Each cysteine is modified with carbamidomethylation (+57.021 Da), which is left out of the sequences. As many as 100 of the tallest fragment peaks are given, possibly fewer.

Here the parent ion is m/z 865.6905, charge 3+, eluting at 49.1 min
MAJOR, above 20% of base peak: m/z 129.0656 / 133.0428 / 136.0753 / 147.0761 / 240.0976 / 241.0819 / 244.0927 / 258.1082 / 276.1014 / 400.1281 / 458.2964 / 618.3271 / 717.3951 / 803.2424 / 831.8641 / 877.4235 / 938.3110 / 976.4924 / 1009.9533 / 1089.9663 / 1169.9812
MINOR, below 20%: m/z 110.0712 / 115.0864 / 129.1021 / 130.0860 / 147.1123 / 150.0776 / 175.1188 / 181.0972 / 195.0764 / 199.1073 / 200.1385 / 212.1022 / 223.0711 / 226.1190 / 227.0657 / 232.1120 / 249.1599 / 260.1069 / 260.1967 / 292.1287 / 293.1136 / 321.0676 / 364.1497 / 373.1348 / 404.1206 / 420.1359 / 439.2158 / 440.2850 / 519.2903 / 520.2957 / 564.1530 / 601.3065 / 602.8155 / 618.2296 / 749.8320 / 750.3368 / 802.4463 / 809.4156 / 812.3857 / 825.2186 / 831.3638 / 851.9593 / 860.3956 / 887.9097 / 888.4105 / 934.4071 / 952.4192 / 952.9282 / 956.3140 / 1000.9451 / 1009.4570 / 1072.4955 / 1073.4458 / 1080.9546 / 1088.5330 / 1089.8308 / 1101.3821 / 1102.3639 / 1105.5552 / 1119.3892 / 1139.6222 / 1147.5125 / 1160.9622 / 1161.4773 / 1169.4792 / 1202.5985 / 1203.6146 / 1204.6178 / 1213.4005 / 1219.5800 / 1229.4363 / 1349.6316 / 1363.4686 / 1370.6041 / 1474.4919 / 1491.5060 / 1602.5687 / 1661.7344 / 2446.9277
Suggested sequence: EQCCNELYQEDQVCVCPTLK plus a sodium ion in place of a proton (+21.982 Da), site not determined - high
Peak labels: 877.42 y7, 458.30 y4, 133.04 imm(C(cam)), 136.08 imm(Y), 240.10 b2-18, 717.40 y6, 618.33 y5, 976.49 y8, 258.11 b2, 803.24 b6-18, 400.13 b3-18, 244.09 int NE, 831.86 y13^2 13C, 241.08 b2-17, 1219.58 y10, 440.29 y4-18, 420.14 int CVC, 260.20 y2, 181.10 int PT-18, 750.34 y12^2 13C, 129.10 y1-18, 292.13 int YQ, 831.36 y13^2, 321.07 int CC, 260.11 int VC, 1474.49 b11-17, 749.83 y12^2, 130.09 y1-17, 147.11 y1, 564.15 int CCNE, 1169.48 y18^2, 601.31 y5-17, 232.11 int VC-28, 1661.73 y13, 1491.51 b11, 1009.46 y16^2, 1370.60 y11, 439.22 y7^2, 199.11 int PT, 1160.96 y18-17^2, 1080.95 y17-17^2, 1000.95 y16-17^2, 887.91 y14^2, 860.40 y7-17, 404.12 int CNE

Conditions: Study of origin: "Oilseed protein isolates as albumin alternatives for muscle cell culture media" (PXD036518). Sample conditions: organism: Brassica napus; material: rapeseed protein isolate; extract: alkaline extraction, acid precipitation, soluble at pH 7.2, ultrafiltration 3 kDa. Protease: trypsin. Acquisition details: instrument Orbitrap Exploris 480, fragmentation HCD.